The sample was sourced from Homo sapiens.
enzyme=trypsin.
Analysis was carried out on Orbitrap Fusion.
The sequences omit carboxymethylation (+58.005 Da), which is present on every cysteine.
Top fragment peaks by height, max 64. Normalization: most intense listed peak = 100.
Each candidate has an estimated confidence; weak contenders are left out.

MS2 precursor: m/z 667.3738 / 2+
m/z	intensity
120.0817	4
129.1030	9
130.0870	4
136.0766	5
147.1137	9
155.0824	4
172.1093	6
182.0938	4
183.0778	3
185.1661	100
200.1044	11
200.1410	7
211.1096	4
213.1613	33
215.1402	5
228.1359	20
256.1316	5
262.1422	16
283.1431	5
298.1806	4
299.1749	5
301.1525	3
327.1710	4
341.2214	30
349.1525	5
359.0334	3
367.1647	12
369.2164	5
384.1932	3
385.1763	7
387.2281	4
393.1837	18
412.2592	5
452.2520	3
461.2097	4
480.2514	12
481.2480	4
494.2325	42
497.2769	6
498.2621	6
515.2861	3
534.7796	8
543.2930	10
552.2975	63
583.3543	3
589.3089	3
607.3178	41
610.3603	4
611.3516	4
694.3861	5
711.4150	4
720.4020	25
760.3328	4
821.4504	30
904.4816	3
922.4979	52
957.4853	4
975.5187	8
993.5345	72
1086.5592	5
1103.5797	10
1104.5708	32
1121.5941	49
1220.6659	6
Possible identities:
1. IVQATTLLTMDK (high)
Mods: none; Calculated monoisotopic mass: 1332.7323 Da; Error: +0.6 ppm; Explained intensity: 83%; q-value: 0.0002; Protein: Afadin (AFDN, P55196); Measured neutral mass: 1332.733 Da; Order taken from the database: none
Fragment ions: 129.1030 (y1-H2O); 130.0870 (y1-NH3); 147.1137 (y1); 172.1093 (int QA-CO); 185.1661 (a2); 200.1044 (int QA); 200.1410 (int VQ-CO); 213.1613 (b2); 215.1402 (int TL); 228.1359 (int VQ); 262.1422 (y2); 283.1431 (int QAT-H2O); 299.1749 (int VQA); 301.1525 (int QAT); 341.2214 (b3); 387.2281 (int ATTL); 393.1837 (y3); 412.2592 (b4); 461.2097 (int LTMD); 494.2325 (y4); 497.2769 (y9++); 552.2975 (y10-H2O++); 589.3089 (y5-H2O); 607.3178 (y5); 720.4020 (y6); 821.4504 (y7); 904.4816 (y8-H2O); 922.4979 (y8); 975.5187 (y9-H2O); 993.5345 (y9); 1103.5797 (y10-H2O); 1104.5708 (y10-NH3); 1121.5941 (y10); 1220.6659 (y11)